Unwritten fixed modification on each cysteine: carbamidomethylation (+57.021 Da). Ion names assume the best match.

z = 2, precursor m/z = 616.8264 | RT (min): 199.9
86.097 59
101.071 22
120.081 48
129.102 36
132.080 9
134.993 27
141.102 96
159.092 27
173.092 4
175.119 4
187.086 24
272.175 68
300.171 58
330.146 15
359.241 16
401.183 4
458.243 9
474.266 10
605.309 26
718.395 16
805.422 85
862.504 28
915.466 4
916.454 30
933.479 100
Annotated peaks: 175.119 -> y1, 359.241 -> y3, 474.266 -> y4, 605.309 -> y5, 718.395 -> y6, 805.422 -> y7, 933.479 -> y8, 300.171 -> b2, 915.466 -> y8-H2O, 916.454 -> y8-NH3, 458.243 -> y8-H2O++, 272.175 -> a2, 86.097 -> Imm-L/I, 101.071 -> Imm-Q, 159.092 -> Imm-W
Best candidate: LWQSLMDLAR
Certainty: 0.99
Modifications: none
Formula: C55H89N15O15S
Bonds covered: 7 of 9
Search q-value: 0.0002
Protein match: N-carbamoyl-beta-alanine amidohydrolase/allantoine amidohydrolase 2 (hyuC, Q88FQ3)
Residues: 20-29
Species: Pseudomonas putida
Neutral mass: 1231.638 Da

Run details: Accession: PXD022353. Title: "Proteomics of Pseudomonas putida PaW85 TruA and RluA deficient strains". Source species: Pseudomonas putida KT2440. The sample: strain: PaW85 (KT2440 isogenic); material: whole cells; genotype: wild type; medium: M9 glucose + casamino acids; time: mid-log phase. enzyme=trypsin. Recorded on LTQ Orbitrap XL.